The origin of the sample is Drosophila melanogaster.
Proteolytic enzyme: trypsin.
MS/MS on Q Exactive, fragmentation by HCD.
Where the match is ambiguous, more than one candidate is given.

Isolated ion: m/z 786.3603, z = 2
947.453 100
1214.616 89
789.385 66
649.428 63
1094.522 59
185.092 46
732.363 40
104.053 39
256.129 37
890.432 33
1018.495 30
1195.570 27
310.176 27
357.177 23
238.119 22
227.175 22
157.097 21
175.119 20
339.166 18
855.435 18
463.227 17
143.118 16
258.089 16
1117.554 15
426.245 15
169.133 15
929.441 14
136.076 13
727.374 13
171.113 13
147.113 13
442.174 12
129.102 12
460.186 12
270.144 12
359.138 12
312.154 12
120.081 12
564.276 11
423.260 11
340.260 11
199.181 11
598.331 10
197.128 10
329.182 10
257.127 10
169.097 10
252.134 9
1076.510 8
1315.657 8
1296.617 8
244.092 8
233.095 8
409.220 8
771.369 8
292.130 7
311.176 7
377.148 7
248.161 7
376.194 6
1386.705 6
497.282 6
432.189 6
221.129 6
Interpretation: GSMTTFGTGPATSSNR
How sure: very high, 99%
PTMs: none
Calculated monoisotopic mass: 1570.7046 Da
Error: +0.9 ppm
Matched intensity: 50%
Cleavages seen: 11 of 15
Observed mass: 1570.706 Da
Order not fixed by the main ion series: G1-M3, P10-A11, S14-N15
What each peak is: 104.053 immonium M; 120.081 immonium F; 169.097 int(PA); 175.119 y1; 233.095 int(MT); 238.119 int(TGP-H2O); 252.134 int(PAT-H2O); 256.129 int(TGP); 258.089 b3-H2O; 270.144 int(PAT); 357.177 int(PATS); 359.138 b4-H2O; 376.194 y3; 377.148 b4; 460.186 b5-H2O; 463.227 y4; 564.276 y5; 732.363 y7; 771.369 y8-H2O; 789.385 y8; 890.432 y9; 929.441 y10-H2O; 947.453 y10; 1076.510 y11-H2O; 1094.522 y11; 1195.570 y12; 1296.617 y13